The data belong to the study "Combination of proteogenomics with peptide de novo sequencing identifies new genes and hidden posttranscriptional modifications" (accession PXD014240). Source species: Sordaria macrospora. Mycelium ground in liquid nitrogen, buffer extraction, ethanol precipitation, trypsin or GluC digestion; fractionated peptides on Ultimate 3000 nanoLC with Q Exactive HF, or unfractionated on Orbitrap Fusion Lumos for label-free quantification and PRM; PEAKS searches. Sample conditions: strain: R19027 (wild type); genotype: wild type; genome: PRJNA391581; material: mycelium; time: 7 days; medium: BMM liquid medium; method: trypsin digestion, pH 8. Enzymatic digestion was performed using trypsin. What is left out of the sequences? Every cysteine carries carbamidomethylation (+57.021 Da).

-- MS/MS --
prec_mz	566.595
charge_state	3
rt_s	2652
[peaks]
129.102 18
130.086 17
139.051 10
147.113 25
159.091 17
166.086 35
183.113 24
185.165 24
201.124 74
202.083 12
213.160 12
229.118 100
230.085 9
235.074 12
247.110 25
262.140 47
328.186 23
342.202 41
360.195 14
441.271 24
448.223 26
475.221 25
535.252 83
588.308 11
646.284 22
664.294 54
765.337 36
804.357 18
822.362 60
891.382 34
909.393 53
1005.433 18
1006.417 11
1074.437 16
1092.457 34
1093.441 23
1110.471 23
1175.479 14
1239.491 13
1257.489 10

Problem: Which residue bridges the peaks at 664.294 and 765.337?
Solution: The peaks are 101.043 apart, matching threonine (T) with residue mass 101.048.

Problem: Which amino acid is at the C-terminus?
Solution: The residue is lysine (K).

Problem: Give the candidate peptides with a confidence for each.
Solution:
  IDIVM[Oxidation]SNSGTESWDK | 0.99

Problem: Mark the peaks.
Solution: 147.113 is y1 | 262.140 is y2 | 448.223 is y3 | 535.252 is y4 | 664.294 is y5 | 765.337 is y6 | 822.362 is y7 | 909.393 is y8 | 1110.471 is y10 | 229.118 is b2 | 342.202 is b3 | 441.271 is b4 | 588.308 is b5 | 129.102 is y1-H2O | 130.086 is y1-NH3 | 646.284 is y5-H2O | 804.357 is y7-H2O | 891.382 is y8-H2O | 1005.433 is y9-H2O | 1006.417 is y9-NH3 | 1092.457 is y10-H2O | 1093.441 is y10-NH3 | 1239.491 is y11-H2O | 201.124 is a2 | 185.165 is internal IV-CO | 202.083 is internal SN | 213.160 is internal IV | 235.074 is internal M[Oxidation]S | 247.110 is internal VM[Oxidation] | 328.186 is internal DIV | 360.195 is internal IVM[Oxidation] | 475.221 is internal DIVM[Oxidation] | 159.091 is W immonium